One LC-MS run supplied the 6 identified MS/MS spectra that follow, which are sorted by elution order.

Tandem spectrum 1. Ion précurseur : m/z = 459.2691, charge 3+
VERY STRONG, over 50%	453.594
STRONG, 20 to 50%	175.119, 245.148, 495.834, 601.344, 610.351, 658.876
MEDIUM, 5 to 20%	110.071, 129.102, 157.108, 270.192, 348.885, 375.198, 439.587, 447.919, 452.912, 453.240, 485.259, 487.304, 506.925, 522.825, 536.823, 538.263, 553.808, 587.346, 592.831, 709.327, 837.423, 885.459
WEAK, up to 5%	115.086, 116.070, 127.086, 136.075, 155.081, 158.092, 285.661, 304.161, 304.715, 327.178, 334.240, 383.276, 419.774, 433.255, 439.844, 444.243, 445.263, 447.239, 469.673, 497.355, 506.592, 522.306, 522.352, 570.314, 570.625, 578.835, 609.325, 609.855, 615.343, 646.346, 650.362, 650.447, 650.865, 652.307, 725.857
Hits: {"RLLRKGNYAER": "99%"}
Formula: C59H102N22O16
Error: +0.8 ppm
Backbone bonds with an ion: 10 of 10
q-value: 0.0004
Precursor neutral mass: 1374.785 Da
Order not shown by the fragments: none
Explained peaks: 175.119: y1; 304.161: y2; 375.198: y3; 538.263: y4; 652.307: y5; 709.327: y6; 837.423: y7; 553.808: y9 2+; 610.351: y10 2+; 270.192: b2; 383.276: b3; 334.240: b5 2+; 419.774: b7 2+; 536.823: b9 2+; 601.344: b10 2+; 157.108: y1-H2O; 158.092: y1-NH3; 127.086: b2-NH3 2+; 522.352: b4-NH3; 650.447: b5-NH3; 592.831: b10-NH3 2+; 453.594: precursor-NH3 3+; 136.075: immonium Y

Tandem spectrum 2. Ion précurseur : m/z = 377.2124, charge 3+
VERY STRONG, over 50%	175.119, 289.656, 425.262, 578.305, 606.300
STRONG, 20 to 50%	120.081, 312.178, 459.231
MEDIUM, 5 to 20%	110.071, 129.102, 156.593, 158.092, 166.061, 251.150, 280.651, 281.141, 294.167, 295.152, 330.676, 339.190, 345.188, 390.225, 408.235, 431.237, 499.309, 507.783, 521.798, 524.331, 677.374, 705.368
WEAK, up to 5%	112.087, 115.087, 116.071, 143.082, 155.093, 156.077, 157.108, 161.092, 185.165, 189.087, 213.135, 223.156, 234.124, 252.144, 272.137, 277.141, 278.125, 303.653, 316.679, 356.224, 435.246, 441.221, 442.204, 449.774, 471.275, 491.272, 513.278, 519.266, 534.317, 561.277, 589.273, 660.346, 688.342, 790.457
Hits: {"STRNFVIHR": "99%"}
Formula: C49H80N18O13
Error: +0.1 ppm
Backbone bonds with an ion: 8 of 8
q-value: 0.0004
Taxon: Homo sapiens
Precursor neutral mass: 1128.615 Da
Order not shown by the fragments: none
Explained peaks: 175.119: y1; 312.178: y2; 156.593: y2 2+; 425.262: y3; 213.135: y3 2+; 524.331: y4; 471.275: y7 2+; 521.798: y8 2+; 189.087: b2; 345.188: b3; 459.231: b4; 606.300: b5; 303.653: b5 2+; 705.368: b6; 157.108: y1-H2O; 158.092: y1-NH3; 294.167: y2-H2O; 295.152: y2-NH3; 408.235: y3-NH3; 441.221: b4-H2O; 442.204: b4-NH3; 589.273: b5-NH3; 688.342: b6-NH3; 161.092: a2; 431.237: a4; 578.305: a5; 677.374: a6; 223.156: internal-IH-CO; 251.150: internal-IH; 519.266: internal-TRNF; 110.071: immonium H; 112.087: immonium R-NH3; 120.081: immonium F

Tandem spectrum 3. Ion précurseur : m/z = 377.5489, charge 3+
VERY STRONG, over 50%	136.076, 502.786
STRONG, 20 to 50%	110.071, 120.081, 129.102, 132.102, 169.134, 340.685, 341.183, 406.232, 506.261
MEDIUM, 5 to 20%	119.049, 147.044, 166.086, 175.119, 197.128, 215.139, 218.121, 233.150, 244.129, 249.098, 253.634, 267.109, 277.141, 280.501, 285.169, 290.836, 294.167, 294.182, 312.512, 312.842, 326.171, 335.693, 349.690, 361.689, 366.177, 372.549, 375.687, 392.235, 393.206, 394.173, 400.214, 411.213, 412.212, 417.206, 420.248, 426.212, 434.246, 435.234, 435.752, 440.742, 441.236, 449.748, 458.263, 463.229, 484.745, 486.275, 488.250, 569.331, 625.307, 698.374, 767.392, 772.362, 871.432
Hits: {"HRFKELSTL": "99%"}
Formula: C51H83N15O14
Error: +0.4 ppm
Backbone bonds with an ion: 7 of 8
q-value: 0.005
Taxon: Homo sapiens
Precursor neutral mass: 1129.625 Da
Order not shown by the fragments: H1-R2
Explained peaks: 132.102: y1; 233.150: y2; 294.167: b2; 441.236: b3; 569.331: b4; 285.169: b4 2+; 698.374: b5; 349.690: b5 2+; 406.232: b6 2+; 449.748: b7 2+; 215.139: y2-H2O; 277.141: b2-NH3; 340.685: b5-H2O 2+; 440.742: b7-H2O 2+; 458.263: internal-KELS; 110.071: immonium H; 120.081: immonium F

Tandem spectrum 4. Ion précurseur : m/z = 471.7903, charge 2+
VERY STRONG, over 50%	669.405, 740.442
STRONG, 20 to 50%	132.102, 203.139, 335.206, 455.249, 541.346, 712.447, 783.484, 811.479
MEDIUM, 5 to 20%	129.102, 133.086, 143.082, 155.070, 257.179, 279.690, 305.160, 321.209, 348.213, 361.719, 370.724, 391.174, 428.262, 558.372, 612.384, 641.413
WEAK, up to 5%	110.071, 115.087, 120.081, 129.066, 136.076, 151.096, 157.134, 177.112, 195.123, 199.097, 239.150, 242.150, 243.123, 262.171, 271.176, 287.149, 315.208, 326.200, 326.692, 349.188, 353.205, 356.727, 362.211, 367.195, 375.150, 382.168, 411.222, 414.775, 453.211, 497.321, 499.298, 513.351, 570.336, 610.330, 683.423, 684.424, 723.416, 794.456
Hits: {"VRATLQAAL": "99%"}
Formula: C41H75N13O12
Error: +0.2 ppm
Backbone bonds with an ion: 5 of 8
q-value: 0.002
Taxon: Homo sapiens
Precursor neutral mass: 941.566 Da
Order not shown by the fragments: V1-T4
Explained peaks: 132.102: y1; 203.139: y2; 428.262: b4; 541.346: b5; 271.176: b5 2+; 669.405: b6; 335.206: b6 2+; 740.442: b7; 370.724: b7 2+; 811.479: b8; 239.150: b2-NH3; 262.171: b5-H2O 2+; 326.200: b6-H2O 2+; 326.692: b6-NH3 2+; 723.416: b7-NH3; 361.719: b7-H2O 2+; 362.211: b7-NH3 2+; 794.456: b8-NH3; 513.351: a5; 641.413: a6; 712.447: a7; 783.484: a8; 115.087: internal-AA-CO; 143.082: internal-AA; 242.150: internal-LQ

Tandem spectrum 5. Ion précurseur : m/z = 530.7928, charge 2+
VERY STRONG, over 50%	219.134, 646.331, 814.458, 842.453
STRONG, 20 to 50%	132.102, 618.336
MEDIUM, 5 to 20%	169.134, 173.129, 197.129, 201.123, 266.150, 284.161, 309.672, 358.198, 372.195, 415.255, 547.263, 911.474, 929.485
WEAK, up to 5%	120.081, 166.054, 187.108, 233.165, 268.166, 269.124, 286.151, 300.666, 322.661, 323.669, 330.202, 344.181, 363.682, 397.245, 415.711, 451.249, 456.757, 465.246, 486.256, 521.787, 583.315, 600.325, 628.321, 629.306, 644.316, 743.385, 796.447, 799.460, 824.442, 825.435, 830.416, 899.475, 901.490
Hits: {"ERFNVPVSL": "99%"}
Formula: C48H77N13O14
Error: -0.2 ppm
Backbone bonds with an ion: 6 of 8
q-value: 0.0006
Taxon: Homo sapiens
Precursor neutral mass: 1059.571 Da
Order not shown by the fragments: E1-R2, F3-N4
Explained peaks: 132.102: y1; 219.134: y2; 415.255: y4; 286.151: b2; 547.263: b4; 646.331: b5; 323.669: b5 2+; 743.385: b6; 372.195: b6 2+; 842.453: b7; 929.485: b8; 465.246: b8 2+; 201.123: y2-H2O; 397.245: y4-H2O; 269.124: b2-NH3; 628.321: b5-H2O; 629.306: b5-NH3; 363.682: b6-NH3 2+; 824.442: b7-H2O; 911.474: b8-H2O; 618.336: a5; 814.458: a7; 901.490: a8; 521.787: precursor-H2O 2+; 169.134: internal-VP-CO; 187.108: internal-VS; 197.129: internal-VP; 266.150: internal-PVS-H2O; 284.161: internal-PVS; 120.081: immonium F

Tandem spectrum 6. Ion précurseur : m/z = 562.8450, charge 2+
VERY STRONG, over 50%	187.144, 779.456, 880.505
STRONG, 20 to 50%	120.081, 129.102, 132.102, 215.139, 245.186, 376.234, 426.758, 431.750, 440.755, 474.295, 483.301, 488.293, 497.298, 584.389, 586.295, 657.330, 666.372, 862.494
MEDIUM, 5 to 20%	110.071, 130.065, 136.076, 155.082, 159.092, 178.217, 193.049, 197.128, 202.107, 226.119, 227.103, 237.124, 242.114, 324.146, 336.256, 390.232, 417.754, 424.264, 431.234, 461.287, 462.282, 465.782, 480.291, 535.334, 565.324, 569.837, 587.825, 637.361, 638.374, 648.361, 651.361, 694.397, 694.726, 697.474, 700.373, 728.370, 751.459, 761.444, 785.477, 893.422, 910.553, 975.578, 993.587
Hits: {"TIKHWITII": "99%"}
Formula: C55H89N13O12
Error: +0.1 ppm
Backbone bonds with an ion: 6 of 8
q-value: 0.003
Precursor neutral mass: 1123.675 Da
Order not shown by the fragments: T1-I2, K3-H4
Explained peaks: 132.102: y1; 245.186: y2; 910.553: y7; 215.139: b2; 480.291: b4; 666.372: b5; 779.456: b6; 390.232: b6 2+; 880.505: b7; 440.755: b7 2+; 993.587: b8; 497.298: b8 2+; 197.128: b2-H2O; 462.282: b4-H2O; 648.361: b5-H2O; 761.444: b6-H2O; 862.494: b7-H2O; 431.750: b7-H2O 2+; 975.578: b8-H2O; 488.293: b8-H2O 2+; 187.144: a2; 638.374: a5; 751.459: a6; 324.146: internal-HW; 565.324: internal-IKHW; 110.071: immonium H; 159.092: immonium W

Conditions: The analysed material came from Homo sapiens. Experimental condition: extract: HLA-I bound peptides (immunoprecipitation). Digestion: none; peptides measured without protease treatment. Precursors were fragmented using HCD; instrument: Orbitrap Fusion Lumos.